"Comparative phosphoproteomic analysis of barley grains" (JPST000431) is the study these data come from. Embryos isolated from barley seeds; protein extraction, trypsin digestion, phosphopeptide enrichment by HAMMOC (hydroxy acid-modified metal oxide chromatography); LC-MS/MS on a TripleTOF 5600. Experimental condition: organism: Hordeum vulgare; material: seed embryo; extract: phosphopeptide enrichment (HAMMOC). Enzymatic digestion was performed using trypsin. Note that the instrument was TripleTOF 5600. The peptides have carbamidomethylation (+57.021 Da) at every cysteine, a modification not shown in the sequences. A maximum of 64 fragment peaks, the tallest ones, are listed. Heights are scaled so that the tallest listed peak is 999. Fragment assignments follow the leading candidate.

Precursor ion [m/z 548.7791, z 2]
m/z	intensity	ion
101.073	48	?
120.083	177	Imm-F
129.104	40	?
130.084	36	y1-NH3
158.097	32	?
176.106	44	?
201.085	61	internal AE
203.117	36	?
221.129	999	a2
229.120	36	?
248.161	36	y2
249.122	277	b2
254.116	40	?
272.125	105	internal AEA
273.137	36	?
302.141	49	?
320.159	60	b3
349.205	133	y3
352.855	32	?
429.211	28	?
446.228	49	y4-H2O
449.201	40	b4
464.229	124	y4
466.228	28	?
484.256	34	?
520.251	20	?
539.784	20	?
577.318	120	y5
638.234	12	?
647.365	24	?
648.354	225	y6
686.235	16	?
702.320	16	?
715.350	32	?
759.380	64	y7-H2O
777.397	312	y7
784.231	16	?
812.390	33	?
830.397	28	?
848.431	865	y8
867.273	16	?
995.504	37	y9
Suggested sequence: TFAEALDTTK, probability 0.99
Modifications: none; Chemical formula: C48H77N11O18; Intensity explained: 84%; Bond coverage: 8 of 9; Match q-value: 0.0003; Observed mass: 1095.544 Da; Residues whose order the peaks leave open: T9-K10